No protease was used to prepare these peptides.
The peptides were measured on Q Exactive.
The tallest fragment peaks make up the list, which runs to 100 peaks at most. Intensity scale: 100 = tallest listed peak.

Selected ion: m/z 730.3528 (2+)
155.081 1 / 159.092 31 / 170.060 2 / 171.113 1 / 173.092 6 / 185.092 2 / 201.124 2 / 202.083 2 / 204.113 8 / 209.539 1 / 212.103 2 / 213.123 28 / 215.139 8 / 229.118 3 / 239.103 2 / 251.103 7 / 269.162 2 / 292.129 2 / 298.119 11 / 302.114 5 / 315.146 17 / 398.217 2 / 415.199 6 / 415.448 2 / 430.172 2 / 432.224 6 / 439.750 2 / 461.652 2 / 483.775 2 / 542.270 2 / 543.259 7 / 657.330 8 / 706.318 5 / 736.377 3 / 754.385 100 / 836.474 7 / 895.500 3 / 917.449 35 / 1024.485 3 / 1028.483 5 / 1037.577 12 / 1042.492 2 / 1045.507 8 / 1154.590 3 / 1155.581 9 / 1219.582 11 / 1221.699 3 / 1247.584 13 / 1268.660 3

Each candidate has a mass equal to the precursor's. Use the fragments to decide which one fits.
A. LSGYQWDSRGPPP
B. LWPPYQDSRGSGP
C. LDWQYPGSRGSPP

Best fit: C
Matched b and y fragment ions: 3 for A, 2 for B and 10 for C.

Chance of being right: 0.99
Peak assignments: 754.385: y8; 917.449: y9; 159.092: imm W; 213.123: y2; 315.146: internal WQ; 1247.584: b11; 1219.582: a11; 1045.507: y10; 657.330: y7; 543.259: b4; 415.199: b3; 1028.483: y10-NH3; 302.114: internal DW; 706.318: b5; 736.377: y8-H2O; 229.118: b2; 185.092: internal SP; 430.172: internal DWQ; 201.124: a2; 542.270: internal PGSRGS; 398.217: internal PGSR; 292.129: internal QY; 155.081: internal PG